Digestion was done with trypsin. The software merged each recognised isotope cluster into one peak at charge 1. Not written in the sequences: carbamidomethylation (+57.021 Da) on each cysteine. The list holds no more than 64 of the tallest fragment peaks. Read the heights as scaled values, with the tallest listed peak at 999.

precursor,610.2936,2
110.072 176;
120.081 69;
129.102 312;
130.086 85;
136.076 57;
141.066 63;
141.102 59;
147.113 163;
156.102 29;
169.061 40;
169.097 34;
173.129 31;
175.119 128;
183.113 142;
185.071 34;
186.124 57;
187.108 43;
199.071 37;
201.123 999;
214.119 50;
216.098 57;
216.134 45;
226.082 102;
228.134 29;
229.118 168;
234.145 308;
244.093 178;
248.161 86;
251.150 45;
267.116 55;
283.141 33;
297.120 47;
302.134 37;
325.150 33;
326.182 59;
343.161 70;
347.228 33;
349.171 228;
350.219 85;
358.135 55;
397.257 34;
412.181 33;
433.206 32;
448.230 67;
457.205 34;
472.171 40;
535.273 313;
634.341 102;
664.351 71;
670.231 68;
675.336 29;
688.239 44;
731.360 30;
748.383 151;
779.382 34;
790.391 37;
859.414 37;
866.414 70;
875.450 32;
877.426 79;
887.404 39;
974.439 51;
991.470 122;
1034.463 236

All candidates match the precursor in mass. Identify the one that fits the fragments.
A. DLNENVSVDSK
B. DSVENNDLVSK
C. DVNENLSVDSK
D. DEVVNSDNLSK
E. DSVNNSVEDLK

DLNENVSVDSK, candidate A. Tally of matched b and y ions: 10 for A, 3 for B, 4 for C, 3 for D and 2 for E.

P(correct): 99%
Annotated peaks: 129.102 -> y1-18, 130.086 -> y1-17, 147.113 -> y1, 169.097 -> int VS-18, 186.124 -> int NV-28, 187.108 -> int VS, 201.123 -> a2, 214.119 -> int NV, 216.098 -> int NE-28, 216.134 -> y2-18, 226.082 -> int NE-18, 228.134 -> int LN, 229.118 -> b2, 234.145 -> y2, 244.093 -> int NE, 302.134 -> int SVD, 325.150 -> b3-18, 343.161 -> b3, 349.171 -> y3, 358.135 -> int NEN, 457.205 -> int NENV, 535.273 -> y5, 634.341 -> y6, 731.360 -> y7-17, 748.383 -> y7, 859.414 -> y8-18, 877.426 -> y8, 974.439 -> y9-17, 991.470 -> y9